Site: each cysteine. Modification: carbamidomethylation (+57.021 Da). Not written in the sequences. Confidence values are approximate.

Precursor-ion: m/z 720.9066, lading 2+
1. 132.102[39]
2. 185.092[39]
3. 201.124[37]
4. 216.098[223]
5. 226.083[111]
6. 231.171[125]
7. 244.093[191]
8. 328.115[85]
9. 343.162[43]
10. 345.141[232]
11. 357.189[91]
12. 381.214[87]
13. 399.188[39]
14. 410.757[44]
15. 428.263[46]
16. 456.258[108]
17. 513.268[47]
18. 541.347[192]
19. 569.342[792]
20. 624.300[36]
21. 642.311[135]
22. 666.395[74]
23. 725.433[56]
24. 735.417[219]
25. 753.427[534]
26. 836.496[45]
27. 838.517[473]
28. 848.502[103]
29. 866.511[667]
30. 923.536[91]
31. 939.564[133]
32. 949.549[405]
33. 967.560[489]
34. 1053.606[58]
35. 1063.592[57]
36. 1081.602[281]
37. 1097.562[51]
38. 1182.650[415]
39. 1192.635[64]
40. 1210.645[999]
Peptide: AERVLPSITNEVL
Confidence in the match: 0.99
Lower-ranked matches: none found
Mods: none; Elemental formula: C63H109N17O21; Monoisotopic mass: 1439.7984 Da; Precursor mass error: +0.2 ppm; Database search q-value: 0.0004; Precursor neutral mass: 1439.799 Da
Ion assignments:
- y(1) +L, 132.102
- y(2) +V, 231.171
- b(3) +AER, 357.189
- b(4) +V, 456.258
- b(5) +L, 569.342
- b(6) +P, 666.395
- b(7) +S, 753.427
- b(8) +I, 866.511
- b(9) +T, 967.560
- b(10) +N, 1081.602
- b(11) +E, 1210.645
- b(7)-H2O, 735.417
- b(8)-H2O, 848.502
- b(9)-H2O, 949.549
- b(10)-H2O, 1063.592
- b(11)-H2O, 1192.635
- a(4), 428.263
- a(5), 541.347
- a(7), 725.433
- a(8), 838.517
- a(9), 939.564
- a(10), 1053.606
- a(11), 1182.650
- int(PS), 185.092
- int(SI), 201.124
- int(TN), 216.098
- int(NE-H2O), 226.083
- int(NE), 244.093
- int(NEV), 343.162
- int(TNE), 345.141
- int(PSITN), 513.268
- int(PSITNE), 642.311

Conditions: The specimen is from Caenorhabditis elegans. Proteins were proteolysed with chymotrypsin.